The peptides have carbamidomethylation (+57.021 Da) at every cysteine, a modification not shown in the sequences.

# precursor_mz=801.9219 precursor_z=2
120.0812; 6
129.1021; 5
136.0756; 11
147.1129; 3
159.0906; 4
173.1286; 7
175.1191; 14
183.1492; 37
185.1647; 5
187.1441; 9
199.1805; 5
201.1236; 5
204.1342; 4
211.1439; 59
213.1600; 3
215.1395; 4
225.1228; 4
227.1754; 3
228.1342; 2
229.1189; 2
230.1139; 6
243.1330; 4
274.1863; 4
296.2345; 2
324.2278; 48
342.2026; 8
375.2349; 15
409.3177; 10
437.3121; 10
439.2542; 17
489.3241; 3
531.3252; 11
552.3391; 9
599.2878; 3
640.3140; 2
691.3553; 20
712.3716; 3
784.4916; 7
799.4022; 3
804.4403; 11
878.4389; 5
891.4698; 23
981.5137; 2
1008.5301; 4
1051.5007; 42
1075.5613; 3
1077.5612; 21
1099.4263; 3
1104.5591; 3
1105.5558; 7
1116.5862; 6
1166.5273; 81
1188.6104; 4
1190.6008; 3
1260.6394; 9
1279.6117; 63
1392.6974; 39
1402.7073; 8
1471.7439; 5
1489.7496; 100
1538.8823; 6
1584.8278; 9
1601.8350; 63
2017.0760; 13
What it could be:
1) LPLLDCSLCGVTVR (low)
2) IPLLDCSLCGVTVR (low)
The I/L forms fit the peaks equally well.
Peak annotations for the leading candidate: 1489.7496 (y13), 1166.5273 (y10), 1279.6117 (y11), 211.1439 (b2), 324.2278 (b3), 1051.5007 (y9), 1392.6974 (y12), 183.1492 (a2), 891.4698 (y8), 691.3553 (y6), 439.2542 (int PLLD), 375.2349 (y3), 175.1191 (y1), 804.4403 (y7), 531.3252 (y5), 409.3177 (a4), 437.3121 (b4), 552.3391 (b5), 342.2026 (int LLD), 173.1286 (int SL-CO), 201.1236 (int SL), 199.1805 (int LL-CO), 1471.7439 (y13-H2O), 274.1863 (y2), 799.4022 (b7), 227.1754 (int LL), 599.2878 (int PLLDC), 712.3716 (b6), 640.3140 (y11++), 296.2345 (a3), 229.1189 (int LD)

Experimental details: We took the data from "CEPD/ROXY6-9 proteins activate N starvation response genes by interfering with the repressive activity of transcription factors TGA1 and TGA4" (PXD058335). The origin of the sample is Arabidopsis thaliana. Sample conditions: strain: Col-0; material: root; treatment: biotin 150 µM, 1 h; extract: streptavidin pull-down of biotinylated proteins. Enzyme: trypsin. The mass spectrometer was Q Exactive HF. Note that fragments of known charge are reported as if singly charged.